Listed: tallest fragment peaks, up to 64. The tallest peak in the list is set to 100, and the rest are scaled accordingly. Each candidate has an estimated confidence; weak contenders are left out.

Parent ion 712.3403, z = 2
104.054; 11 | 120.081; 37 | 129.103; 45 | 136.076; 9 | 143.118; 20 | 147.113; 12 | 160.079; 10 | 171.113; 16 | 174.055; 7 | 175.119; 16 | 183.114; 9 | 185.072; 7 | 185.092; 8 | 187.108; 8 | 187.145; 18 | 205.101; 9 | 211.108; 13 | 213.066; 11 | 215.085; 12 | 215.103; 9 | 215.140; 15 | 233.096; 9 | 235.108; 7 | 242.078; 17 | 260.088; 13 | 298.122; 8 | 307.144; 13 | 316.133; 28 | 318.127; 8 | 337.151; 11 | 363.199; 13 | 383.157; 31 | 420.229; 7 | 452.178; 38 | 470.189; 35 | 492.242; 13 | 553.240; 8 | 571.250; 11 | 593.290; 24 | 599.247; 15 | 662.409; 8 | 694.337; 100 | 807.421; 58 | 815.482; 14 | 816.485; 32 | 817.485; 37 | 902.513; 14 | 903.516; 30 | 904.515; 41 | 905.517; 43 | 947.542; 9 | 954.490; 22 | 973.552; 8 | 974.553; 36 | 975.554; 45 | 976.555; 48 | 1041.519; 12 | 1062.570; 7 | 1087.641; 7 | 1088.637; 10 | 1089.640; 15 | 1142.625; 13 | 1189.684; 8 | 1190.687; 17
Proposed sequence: (-17.03)-QVGDSFITTETSR - 99%
Monoisotopic mass: 1422.6627 Da; Explained intensity: 38%; Backbone bonds with an ion: 9 of 12; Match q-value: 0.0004; Protein: protein disulfide-isomerase (LOC116305384, A0A6P8IV09); Position in protein: 315-327; Measured neutral mass: 1422.666 Da; Order not shown by the fragments: Q1-V2, G3-D4, T11-S12
Fragment assignments: {"y1 +R": 175.119, "y3 +TS": 363.199, "y4 +E": 492.242, "y5 +T": 593.290, "y6 +T": 694.337, "y7 +I": 807.421, "y8 +F": 954.490, "y9 +S": 1041.519, "b2 +(-17.03)-QV": 211.108, "b4 +GD": 383.157, "b5 +S": 470.189, "b5-H2O": 452.178, "b6-H2O": 599.247, "a2": 183.114, "int. GDS-H2O": 242.078, "int. GDS": 260.088, "int. ETS": 318.127, "immonium F": 120.081}

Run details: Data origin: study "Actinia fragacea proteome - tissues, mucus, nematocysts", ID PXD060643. Derived from Actinia fragacea. Recorded for this sample: extract: SDT buffer protein extract, trypsin digest. Enzyme: trypsin. The instrument in this experiment was Q Exactive HF; ions were fragmented by HCD.